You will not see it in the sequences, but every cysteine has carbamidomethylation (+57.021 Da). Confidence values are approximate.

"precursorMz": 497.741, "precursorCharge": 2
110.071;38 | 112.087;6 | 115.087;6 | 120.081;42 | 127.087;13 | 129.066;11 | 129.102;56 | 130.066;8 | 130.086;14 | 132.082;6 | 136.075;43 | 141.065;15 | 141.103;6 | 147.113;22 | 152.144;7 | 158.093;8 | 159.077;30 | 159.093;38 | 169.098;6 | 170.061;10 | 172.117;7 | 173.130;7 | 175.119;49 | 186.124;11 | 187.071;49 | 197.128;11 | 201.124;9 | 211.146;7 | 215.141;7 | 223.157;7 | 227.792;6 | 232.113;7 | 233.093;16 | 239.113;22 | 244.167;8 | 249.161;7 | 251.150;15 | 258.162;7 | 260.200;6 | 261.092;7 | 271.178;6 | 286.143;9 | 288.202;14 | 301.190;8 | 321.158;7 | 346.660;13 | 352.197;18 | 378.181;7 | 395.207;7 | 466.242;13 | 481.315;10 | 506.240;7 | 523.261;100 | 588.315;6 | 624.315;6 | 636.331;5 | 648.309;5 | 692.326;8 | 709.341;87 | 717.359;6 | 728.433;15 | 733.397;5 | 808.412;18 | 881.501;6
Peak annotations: imm(R-NH3) 112.087, internal-GA 129.066, imm(Y) 136.075, y1-NH3 158.093, a2 159.077, imm(W) 159.093, y1 175.119, b2 187.071, b3 286.143, y2-NH3 321.158, y6-NH3^2+ 346.660, y3-NH3 378.181, y3 395.207, y4 466.242, y5-NH3 506.240, y5 523.261, y6-NH3 692.326, y6 709.341, y7 808.412
Peptide: GEVWGAGYR (99%)
Mods: none
Monoisotopic mass: 993.4668 Da
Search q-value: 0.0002
Protein match: Thyroid receptor-interacting protein 6 (Trip6, Q9Z1Y4)
Species: Mus musculus
Precursor neutral mass: 993.467 Da

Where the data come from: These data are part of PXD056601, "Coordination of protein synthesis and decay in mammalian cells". The sample under study is from Mus musculus. Digestion enzyme: trypsin. Instrument: Orbitrap Exploris 480; fragmentation: HCD.